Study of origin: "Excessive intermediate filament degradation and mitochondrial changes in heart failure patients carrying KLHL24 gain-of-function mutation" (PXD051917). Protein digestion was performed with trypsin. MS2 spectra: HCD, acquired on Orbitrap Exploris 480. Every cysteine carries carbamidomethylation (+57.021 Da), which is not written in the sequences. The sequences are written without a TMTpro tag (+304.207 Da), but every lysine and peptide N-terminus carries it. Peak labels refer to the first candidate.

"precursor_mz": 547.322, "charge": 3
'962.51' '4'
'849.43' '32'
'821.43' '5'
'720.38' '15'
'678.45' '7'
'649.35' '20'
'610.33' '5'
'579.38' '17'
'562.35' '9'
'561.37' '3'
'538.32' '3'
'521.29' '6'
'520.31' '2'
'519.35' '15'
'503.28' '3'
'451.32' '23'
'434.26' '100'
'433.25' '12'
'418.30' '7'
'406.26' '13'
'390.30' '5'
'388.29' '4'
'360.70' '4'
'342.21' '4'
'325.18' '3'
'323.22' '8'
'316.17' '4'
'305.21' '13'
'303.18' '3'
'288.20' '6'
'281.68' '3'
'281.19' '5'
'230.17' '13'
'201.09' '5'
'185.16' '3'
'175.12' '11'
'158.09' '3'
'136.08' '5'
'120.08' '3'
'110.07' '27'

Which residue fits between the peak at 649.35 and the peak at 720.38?
The spacing of 71.03 matches alanine (A), whose residue mass is 71.04.

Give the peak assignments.
201.09: internal-AE, 281.68: y2-NH3²⁺, 305.21: intact tag, 406.26: a1, 434.26: b1, 451.32: y1, 503.28: b2-H2O, 521.29: b2, 561.37: y2-H2O, 562.35: y2-NH3, 579.38: y2, 649.35: b3, 678.45: y3, 720.38: b4, 821.43: a5, 849.43: b5, 962.51: b6

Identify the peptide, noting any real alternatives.
ESQAELVQK
Assignment confidence: near certain, 99%